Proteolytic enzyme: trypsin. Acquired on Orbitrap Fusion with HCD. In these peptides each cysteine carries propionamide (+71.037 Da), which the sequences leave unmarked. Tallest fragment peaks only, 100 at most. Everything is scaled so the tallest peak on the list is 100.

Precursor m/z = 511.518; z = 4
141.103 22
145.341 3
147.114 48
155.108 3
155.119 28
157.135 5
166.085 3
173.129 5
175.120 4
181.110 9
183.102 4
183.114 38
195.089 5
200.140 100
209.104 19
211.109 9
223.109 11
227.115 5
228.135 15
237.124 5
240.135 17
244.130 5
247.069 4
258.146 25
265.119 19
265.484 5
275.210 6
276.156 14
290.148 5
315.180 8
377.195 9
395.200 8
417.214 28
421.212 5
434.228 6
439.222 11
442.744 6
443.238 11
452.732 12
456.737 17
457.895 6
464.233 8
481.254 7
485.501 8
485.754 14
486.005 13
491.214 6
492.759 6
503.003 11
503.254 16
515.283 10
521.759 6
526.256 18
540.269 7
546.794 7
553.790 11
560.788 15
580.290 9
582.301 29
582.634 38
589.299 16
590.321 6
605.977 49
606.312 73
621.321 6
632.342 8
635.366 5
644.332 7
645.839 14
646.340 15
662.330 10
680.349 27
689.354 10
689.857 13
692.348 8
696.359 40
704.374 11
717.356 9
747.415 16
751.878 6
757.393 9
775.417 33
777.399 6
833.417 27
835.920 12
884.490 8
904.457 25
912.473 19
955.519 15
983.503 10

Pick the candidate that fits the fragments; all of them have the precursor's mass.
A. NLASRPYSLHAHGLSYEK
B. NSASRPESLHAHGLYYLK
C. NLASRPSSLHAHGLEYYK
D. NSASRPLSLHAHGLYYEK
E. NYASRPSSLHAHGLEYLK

Answer A: NLASRPYSLHAHGLSYEK. Ion matches (b and y): 13 for A, 2 for B, 6 for C, 4 for D and 1 for E.

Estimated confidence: 0.99
Ions assigned:
- a2, 200.140
- y16(3+) M+1, 606.312
- y16(3+), 605.977
- y1, 147.114
- y6, 696.359
- y15(3+) M+1, 582.634
- y15(3+), 582.301
- y7(2+), 417.214
- y7, 833.417
- y2-H2O, 258.146
- y8, 904.457
- y4, 526.256
- b2, 228.135
- y2, 276.156
- y8(2+), 452.732
- y3, 439.222
- b2-NH3, 211.109
- int. ASR, 315.180
- y11(2+), 621.321
- y3-H2O, 421.212